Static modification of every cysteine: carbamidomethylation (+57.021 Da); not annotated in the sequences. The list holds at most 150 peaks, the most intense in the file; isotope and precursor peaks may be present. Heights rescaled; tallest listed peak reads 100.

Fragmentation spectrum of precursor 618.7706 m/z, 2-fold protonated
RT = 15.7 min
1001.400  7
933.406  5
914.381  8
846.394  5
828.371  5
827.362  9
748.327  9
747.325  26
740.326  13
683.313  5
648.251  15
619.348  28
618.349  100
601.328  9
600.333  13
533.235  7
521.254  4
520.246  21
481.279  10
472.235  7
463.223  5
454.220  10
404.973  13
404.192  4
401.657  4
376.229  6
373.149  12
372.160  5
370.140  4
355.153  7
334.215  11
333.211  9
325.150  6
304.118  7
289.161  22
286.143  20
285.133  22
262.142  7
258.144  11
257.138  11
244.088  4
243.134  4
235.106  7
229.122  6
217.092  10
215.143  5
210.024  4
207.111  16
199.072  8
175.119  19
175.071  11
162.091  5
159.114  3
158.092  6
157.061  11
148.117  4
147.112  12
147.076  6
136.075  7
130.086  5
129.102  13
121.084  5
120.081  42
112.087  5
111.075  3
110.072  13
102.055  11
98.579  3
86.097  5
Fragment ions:
y1: 175.12
y3: 289.16
y4: 404.19
y5: 533.24
y6: 648.25
y7: 747.33
y8: 846.39
b2: 175.07
b3: 304.12
y1-NH3: 158.09
b2-H2O: 157.06
a2: 147.08
imm(E): 102.06
imm(R-NH3): 112.09
y7 iso1: 748.33
First choice: SSESVVDEDGGR, confident
PTMs: none | Chemical formula: C47H77N15O24 | Precursor error: +0.0 ppm | Taxon: Mus musculus | Neutral mass: 1235.527 Da | Order not shown by the fragments: none
Further peaks fit a co-eluting peptide: FSSSSGYGGGSSR/2 at m/z 618.27, with b2 235.11, y5 463.22, y6 520.25, y7 683.31, y9 827.36

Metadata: The biological material was derived from Mus musculus. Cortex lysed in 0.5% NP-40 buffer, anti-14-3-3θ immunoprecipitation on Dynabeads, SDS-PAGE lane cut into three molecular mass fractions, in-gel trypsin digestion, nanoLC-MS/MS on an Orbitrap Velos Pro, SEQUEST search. Experimental condition: material: cerebral cortex; genotype: 14-3-3θ S232D knock-in; sex: male; time: 3 months of age; extract: anti-14-3-3θ immunoprecipitation. The protease here was trypsin. Fragment spectra were generated by HCD and measured on LTQ Orbitrap Velos.